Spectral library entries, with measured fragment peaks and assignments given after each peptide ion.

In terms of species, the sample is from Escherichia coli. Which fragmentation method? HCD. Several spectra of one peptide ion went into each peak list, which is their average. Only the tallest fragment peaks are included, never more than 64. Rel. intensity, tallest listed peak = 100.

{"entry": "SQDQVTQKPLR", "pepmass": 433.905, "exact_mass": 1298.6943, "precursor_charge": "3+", "peak_list": {"101.071": [31, "Imm-Q"],"105.066": 100,"110.071": 85,"112.087": [7, "Imm-R-17"],"119.081": 9,"120.081": 24,"129.066": 11,"129.102": 71,"130.086": 15,"133.061": 41,"136.075": 13,"147.113": 17,"155.118": 7,"158.092": [11, "y1-17"],"164.034": 12,"166.061": 7,"166.086": 18,"169.133": 70,"175.119": [72, "y1"],"181.061": 36,"183.113": 15,"183.149": 9,"197.128": 28,"198.087": [8, "b2-18"],"199.071": [13, "b2-17"],"200.139": 8,"211.143": 7,"216.098": [31, "b2"],"221.103": 7,"226.082": 11,"227.066": 27,"230.113": 15,"237.134": 10,"239.150": 10,"240.134": 16,"249.098": 15,"267.108": 12,"288.203": [7, "y2"],"295.885": 8,"306.159": 26,"311.172": 7,"355.124": 28,"368.229": [17, "y3-17"],"371.732": [18, "y6^2"],"385.255": [97, "y3"],"395.120": 7,"412.551": 10,"421.266": [12, "y7^2"],"421.700": 8,"422.201": 10,"476.289": [8, "y8-18^2"],"476.783": [18, "y8-17^2"],"513.350": [39, "y4"],"522.242": 8,"542.809": [22, "y9^2"],"598.325": [15, "y10-17^2"],"601.250": 7,"624.383": [8, "y5-17"],"641.409": [28, "y5"],"671.328": 49,"705.335": 9,"706.335": 9,"742.456": [71, "y6"],"841.523": [28, "y7"]}}
Certainty: confident